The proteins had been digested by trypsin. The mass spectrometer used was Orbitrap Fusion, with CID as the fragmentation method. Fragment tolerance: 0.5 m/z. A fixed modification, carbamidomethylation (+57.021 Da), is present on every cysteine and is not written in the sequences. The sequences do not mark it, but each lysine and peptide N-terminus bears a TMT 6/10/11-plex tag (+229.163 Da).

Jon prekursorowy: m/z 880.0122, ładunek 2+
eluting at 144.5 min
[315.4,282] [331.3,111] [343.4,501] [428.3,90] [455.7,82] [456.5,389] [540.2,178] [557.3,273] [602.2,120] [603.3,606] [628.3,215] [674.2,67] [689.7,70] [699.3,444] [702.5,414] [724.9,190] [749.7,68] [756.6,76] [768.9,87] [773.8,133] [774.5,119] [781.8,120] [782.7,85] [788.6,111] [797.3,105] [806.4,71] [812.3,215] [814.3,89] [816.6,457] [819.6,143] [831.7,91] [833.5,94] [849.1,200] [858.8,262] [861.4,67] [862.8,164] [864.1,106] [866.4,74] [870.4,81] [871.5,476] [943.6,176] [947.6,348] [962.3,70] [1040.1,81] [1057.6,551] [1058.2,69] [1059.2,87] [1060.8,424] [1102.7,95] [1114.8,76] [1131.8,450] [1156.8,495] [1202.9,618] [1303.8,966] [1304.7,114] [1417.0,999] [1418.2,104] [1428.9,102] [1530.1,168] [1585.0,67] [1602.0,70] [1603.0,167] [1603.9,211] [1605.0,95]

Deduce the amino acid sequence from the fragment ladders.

The precursor ion at m/z 880.0122 carries charge 2+, so its neutral mass is 1758.010 Da.

y series, C-terminal residue first, counted from water plus a proton (19.018):
y 331.3: +312.3 = possibly R + R
y 557.3: +226.0 = possibly E + P, or L/I + L/I (order not shown)
y 628.3: +71.0 = A
y 699.3: +71.0 = A
y 812.3: +113.0 = L/I
y 943.6: +131.3 = M
y 1057.6: +114.0 = N
y 1156.8: +99.2 = V
y 1303.8: +147.0 = F
y 1417.0: +113.2 = L/I
Spacing between the final y ion and MH+: 342.0 = L/I with the terminal +229.16

b ions, from the N-terminus, starting at a proton (1.007):
b1 343.4: +342.4 = L/I with the terminal +229.16
b2 456.5: +113.1 = L/I
b3 603.3: +146.8 = F
b4 702.5: +99.2 = V
b5 816.6: +114.1 = N
b6 947.6: +131.0 = M
b7 1060.8: +113.2 = L/I
b8 1131.8: +71.0 = A
b9 1202.9: +71.1 = A
b11 1428.9: +226.0 = possibly E + P, or L/I + L/I (order not shown)
b 1585.0: +156.1 = possibly R, or G + V (order not shown)
Mass difference, last b ion to MH+ minus H2O: 156.0 = R

Together the steps give LLFVNMLAA[gap 226.0][gap 156.1]R, with each open stretch written as its mass. Read L as L or I.

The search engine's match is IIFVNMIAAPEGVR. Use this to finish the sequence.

226.0: PE, 226.095 by calculation
156.1: GV, 156.090 by calculation
Calculated mass 1758.007 Da; observed 1758.010 Da.

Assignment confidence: confident
Fragment matches:
315.4 → a1
331.3 → y3
343.4 → b1
428.3 → a2
456.5 → b2
540.2 → y5-NH3
557.3 → y5
603.3 → b3
628.3 → y6
699.3 → y7
702.5 → b4
788.6 → a5
812.3 → y8
816.6 → b5
943.6 → y9
947.6 → b6
1057.6 → y10
1060.8 → b7
1114.8 → b8-NH3
1131.8 → b8
1156.8 → y11
1202.9 → b9
1303.8 → y12
1304.7 → y12 isotope
1417.0 → y13
1418.2 → y13 isotope
1428.9 → b11
1585.0 → b13